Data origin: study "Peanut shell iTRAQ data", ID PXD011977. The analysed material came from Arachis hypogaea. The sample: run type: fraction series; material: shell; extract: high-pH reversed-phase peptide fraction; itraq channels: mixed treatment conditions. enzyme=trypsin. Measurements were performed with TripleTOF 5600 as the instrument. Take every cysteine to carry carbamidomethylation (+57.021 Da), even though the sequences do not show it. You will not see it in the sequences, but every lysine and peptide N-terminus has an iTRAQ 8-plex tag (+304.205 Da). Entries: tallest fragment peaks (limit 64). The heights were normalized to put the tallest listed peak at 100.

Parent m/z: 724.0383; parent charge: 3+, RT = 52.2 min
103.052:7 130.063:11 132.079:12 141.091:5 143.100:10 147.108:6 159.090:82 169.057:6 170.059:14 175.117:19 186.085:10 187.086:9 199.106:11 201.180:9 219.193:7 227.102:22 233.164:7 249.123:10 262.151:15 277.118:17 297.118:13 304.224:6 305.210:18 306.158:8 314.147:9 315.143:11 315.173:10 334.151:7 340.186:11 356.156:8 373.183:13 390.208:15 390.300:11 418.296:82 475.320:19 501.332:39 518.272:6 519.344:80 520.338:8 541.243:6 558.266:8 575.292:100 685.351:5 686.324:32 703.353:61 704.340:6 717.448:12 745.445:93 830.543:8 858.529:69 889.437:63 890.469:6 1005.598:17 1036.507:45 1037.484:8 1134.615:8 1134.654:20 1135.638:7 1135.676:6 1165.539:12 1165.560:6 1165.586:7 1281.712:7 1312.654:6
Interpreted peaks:
m/z 175.12: y1
m/z 262.15: y2
m/z 390.21: y3
m/z 518.27: y4
m/z 575.29: y5
m/z 703.35: y6
m/z 889.44: y7
m/z 1036.51: y8
m/z 1165.54: y9
m/z 418.30: b1
m/z 519.34: b2
m/z 745.45: b4
m/z 858.53: b5
m/z 1005.60: b6
m/z 1134.65: b7
m/z 1281.71: b8
m/z 373.18: y3-NH3
m/z 558.27: y5-NH3
m/z 685.35: y6-H2O
m/z 686.32: y6-NH3
m/z 704.34: y11-H2O++
m/z 501.33: b2-H2O
m/z 390.30: a1
m/z 717.45: a4
m/z 227.10: internal PE
m/z 249.12: internal FE-CO
m/z 277.12: internal FE
m/z 314.15: internal QGQ
m/z 340.19: internal PEL
m/z 159.09: imm(W)
Putative peptide: LTPELFEFWQGQQSR
Conf.: 0.99
Close rivals: -
PTMs: only the fixed ones; Error: -10.6 ppm; Matched intensity: 76%; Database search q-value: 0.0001; Precursor neutral mass: 2169.093 Da